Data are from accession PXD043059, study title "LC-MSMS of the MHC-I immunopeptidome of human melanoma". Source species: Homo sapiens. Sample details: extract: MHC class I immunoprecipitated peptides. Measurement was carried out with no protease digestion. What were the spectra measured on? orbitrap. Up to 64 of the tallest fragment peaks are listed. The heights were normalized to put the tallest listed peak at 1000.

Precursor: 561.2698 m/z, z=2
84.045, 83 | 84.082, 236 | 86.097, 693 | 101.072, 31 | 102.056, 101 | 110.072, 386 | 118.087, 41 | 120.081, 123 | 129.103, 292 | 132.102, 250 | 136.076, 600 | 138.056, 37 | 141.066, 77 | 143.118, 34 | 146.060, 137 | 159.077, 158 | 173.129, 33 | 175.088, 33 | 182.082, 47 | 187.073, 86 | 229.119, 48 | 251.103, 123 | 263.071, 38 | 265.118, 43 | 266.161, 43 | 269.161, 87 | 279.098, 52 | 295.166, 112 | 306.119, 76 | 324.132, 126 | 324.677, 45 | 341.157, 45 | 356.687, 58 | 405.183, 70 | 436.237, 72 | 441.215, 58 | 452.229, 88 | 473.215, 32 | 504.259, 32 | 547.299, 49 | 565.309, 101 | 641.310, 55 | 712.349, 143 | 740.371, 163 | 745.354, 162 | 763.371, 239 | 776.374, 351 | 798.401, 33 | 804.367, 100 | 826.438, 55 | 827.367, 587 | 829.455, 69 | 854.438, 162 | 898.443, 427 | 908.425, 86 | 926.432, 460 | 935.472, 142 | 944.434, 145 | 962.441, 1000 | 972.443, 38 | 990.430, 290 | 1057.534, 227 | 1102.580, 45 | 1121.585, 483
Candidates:
  GEHKIM(+15.99)DYI: very strong, 99%
Mods: oxidation on M6 | Calculated monoisotopic mass: 1120.5223 Da | Precursor mass error: +2.5 ppm | Matched intensity: 53% | Stretches of unproven order: G1-E2
Matched peaks: [(962.441, "a8"), (86.097, "immonium L/I"), (136.076, "immonium Y"), (827.367, "b7"), (110.072, "immonium H"), (990.430, "b8"), (132.102, "y1"), (84.082, "immonium K-NH3"), (159.077, "a2"), (712.349, "b6"), (935.472, "y7"), (324.132, "b3"), (295.166, "y2"), (565.309, "b5"), (102.056, "immonium E"), (452.229, "b4"), (187.073, "b2"), (84.045, "immonium E-H2O"), (306.119, "b3-H2O"), (405.183, "b7-H2O++"), (547.299, "b5-H2O"), (972.443, "b8-H2O"), (798.401, "y6")]